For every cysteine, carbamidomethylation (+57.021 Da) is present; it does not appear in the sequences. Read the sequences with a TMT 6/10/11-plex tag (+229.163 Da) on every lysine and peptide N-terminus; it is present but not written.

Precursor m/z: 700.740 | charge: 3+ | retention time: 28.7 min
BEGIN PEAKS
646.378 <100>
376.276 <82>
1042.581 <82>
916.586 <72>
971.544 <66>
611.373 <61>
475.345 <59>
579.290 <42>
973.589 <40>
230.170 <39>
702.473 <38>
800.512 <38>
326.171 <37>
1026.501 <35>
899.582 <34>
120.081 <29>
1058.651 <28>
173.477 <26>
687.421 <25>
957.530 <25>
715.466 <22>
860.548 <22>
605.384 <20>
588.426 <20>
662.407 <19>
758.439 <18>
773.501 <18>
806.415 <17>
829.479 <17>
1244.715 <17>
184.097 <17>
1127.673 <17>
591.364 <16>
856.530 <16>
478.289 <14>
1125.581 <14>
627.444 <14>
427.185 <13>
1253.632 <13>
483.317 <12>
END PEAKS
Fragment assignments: 376.276 y1 +K | 475.345 y2 +V | 588.426 y3 +L | 702.473 y4 +N | 773.501 y5 +A | 860.548 y6 +S | 1058.651 y8 +PT | 1244.715 y10 +DA | 478.289 b2 +FT | 646.378 b4 +PA | 856.530 b6 +PI | 971.544 b7 +D | 1042.581 b8 +A | 326.171 internal-PID | 120.081 imm. F | 230.170 cleaved tag
Best candidate: FTPAPIDAPTSANLVK (confidence 0.99)
Calculated monoisotopic mass: 2099.2032 Da
Explained intensity: 52%
Bond coverage: 11 of 15
Species: Chlamydomonas reinhardtii

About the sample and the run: Sample source (organism): Chlamydomonas reinhardtii. Conditions of this sample: material: extracellular vesicles from culture medium. The peptides come from proteins digested with trypsin. Tandem mass spectra were obtained on Orbitrap Fusion by means of HCD fragmentation.